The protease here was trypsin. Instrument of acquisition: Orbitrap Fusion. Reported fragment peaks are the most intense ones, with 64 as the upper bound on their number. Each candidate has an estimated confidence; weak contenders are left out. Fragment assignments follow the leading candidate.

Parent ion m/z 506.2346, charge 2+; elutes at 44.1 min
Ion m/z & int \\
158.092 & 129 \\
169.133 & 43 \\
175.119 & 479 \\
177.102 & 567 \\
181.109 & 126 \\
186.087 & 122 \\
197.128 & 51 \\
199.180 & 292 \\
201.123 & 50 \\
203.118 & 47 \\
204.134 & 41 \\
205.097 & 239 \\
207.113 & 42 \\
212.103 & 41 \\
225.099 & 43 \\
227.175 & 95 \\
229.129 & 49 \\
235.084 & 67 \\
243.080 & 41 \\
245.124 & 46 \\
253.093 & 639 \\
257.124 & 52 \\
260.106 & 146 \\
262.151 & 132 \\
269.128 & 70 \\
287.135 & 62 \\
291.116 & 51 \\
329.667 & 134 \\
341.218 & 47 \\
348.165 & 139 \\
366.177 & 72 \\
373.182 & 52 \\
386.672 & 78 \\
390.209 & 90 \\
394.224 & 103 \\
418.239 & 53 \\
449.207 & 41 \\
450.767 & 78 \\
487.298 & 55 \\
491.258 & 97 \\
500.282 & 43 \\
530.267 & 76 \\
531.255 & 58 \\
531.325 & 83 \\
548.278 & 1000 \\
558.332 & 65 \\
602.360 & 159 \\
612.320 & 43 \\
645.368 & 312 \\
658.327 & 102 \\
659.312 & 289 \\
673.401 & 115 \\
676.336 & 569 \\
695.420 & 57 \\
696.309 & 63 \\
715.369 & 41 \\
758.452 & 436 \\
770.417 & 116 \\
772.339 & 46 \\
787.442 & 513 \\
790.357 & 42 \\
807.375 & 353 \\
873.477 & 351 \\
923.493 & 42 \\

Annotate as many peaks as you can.
175.12 is y1 +R, 262.15 is y2 +S, 390.21 is y3 +Q, 491.26 is y4 +T, 548.28 is y5 +G, 676.34 is y6 +Q, 807.38 is y7 +M, 205.10 is b2 +GF, 158.09 is y1-NH3, 245.12 is y2-NH3, 373.18 is y3-NH3, 530.27 is y5-H2O, 531.26 is y5-NH3, 658.33 is y6-H2O, 659.31 is y6-NH3, 329.67 is y6-H2O++, 790.36 is y7-NH3, 177.10 is a2, 186.09 is QG internal, 260.11 is MQ internal, 287.14 is QGT internal

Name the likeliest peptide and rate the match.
{"GFMQGTQSR": 0.99}
Another precursor seems to contribute: HDISAGALAR, 2+, precursor 505.77. Ions: 253.09 is b2, 366.18 is b3, 487.30 is y5, 558.33 is y6, 645.37 is y7, 758.45 is y8, 873.48 is y9